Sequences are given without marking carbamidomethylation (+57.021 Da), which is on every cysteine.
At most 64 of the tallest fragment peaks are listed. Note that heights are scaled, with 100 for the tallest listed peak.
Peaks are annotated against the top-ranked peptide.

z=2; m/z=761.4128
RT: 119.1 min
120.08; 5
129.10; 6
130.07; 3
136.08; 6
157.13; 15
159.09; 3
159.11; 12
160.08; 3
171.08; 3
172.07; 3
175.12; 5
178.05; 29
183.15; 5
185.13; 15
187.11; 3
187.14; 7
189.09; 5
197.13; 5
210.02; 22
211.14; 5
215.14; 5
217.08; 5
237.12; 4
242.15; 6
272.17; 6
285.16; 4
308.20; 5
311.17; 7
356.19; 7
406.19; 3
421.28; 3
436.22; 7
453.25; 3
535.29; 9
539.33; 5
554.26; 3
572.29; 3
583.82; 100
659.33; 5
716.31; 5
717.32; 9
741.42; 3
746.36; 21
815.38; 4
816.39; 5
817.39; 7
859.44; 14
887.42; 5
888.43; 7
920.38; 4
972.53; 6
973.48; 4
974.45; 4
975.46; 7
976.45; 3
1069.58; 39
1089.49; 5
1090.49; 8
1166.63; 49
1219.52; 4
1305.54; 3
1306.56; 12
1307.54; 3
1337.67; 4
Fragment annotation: 583.82 (y10(2+)) | 1166.63 (y10) | 1069.58 (y9) | 746.36 (y6) | 185.13 (b2) | 157.13 (a2) | 859.44 (y7) | 535.29 (y9(2+)) | 356.19 (b4) | 436.22 (b5-NH3) | 972.53 (y8) | 242.15 (b3) | 272.17 (y2) | 308.20 (int PPL) | 659.33 (y5) | 211.14 (int PL) | 175.12 (y1) | 183.15 (int PL-CO) | 285.16 (int LGN) | 421.28 (int PPLL) | 159.09 (imm. W) | 572.29 (y4) | 172.07 (int GN) | 453.25 (b5)
Possible identities:
#1 ALGNPPLLSSWNPR (confidence 99%)
Modifications: none
Elemental formula: C69H108N20O19
Monoisotopic mass: 1520.8100 Da
Mass error: +0.7 ppm
Bonds covered: 11 of 13
Precursor neutral mass: 1520.811 Da
Stretches of unproven order: A1-L2, W11-N12

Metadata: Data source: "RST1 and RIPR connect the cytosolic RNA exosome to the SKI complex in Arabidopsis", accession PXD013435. The sample derives from Arabidopsis thaliana. Recorded for this sample: strain: Col-0; material: flower buds. Proteins were digested with trypsin. The instrument used was Q Exactive.